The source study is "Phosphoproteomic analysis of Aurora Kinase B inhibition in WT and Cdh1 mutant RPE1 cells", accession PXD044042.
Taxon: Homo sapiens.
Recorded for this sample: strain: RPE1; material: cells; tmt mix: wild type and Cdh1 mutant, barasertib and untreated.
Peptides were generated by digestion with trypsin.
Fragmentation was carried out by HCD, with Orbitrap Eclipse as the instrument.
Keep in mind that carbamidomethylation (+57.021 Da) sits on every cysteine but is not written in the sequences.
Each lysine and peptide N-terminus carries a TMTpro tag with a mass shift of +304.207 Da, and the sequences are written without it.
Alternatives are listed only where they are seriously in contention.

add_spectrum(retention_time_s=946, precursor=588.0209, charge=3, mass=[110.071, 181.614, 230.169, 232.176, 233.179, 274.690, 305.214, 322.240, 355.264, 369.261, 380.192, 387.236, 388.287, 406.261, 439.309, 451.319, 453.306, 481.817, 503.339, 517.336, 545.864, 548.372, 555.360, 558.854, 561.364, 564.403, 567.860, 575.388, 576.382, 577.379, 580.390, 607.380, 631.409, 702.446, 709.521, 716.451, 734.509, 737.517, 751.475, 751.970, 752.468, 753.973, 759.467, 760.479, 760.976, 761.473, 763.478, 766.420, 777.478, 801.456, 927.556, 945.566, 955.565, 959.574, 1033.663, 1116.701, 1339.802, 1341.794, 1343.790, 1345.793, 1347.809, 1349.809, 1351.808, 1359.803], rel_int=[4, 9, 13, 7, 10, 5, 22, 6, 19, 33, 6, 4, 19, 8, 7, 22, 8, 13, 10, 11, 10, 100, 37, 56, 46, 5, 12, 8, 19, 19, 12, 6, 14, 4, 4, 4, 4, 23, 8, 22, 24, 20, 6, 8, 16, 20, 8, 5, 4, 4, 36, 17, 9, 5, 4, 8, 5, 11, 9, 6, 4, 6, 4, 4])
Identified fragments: 451.319: y1, 548.372: y2, 274.690: y2^2+, 737.517: b1, 369.261: b1^2+, 453.306: b3^2+, 481.817: b4^2+, 1033.663: b5, 517.336: b5^2+, 631.409: y3-H3PO4, 702.446: y4-H3PO4, 759.467: y5-H3PO4, 927.556: y7-H3PO4, 1116.701: b6-H3PO4, 558.854: b6-H3PO4^2+, 607.380: b7-H3PO4^2+, 709.521: a1, 555.360: prec-H3PO4^3+, 305.214: intact tag
ID: KPAGAT(ph)PK (confidence 99%)
Chemical formula: C58[13C]21H136N13[15N]6O22P; Precursor mass error: +2.1 ppm; Intensity explained: 46%; Protein: Histone H1.5 (H1-5, P16401); Protein positions: 133-140; Observed mass: 1761.041 Da; Order not shown by the fragments: P2-A3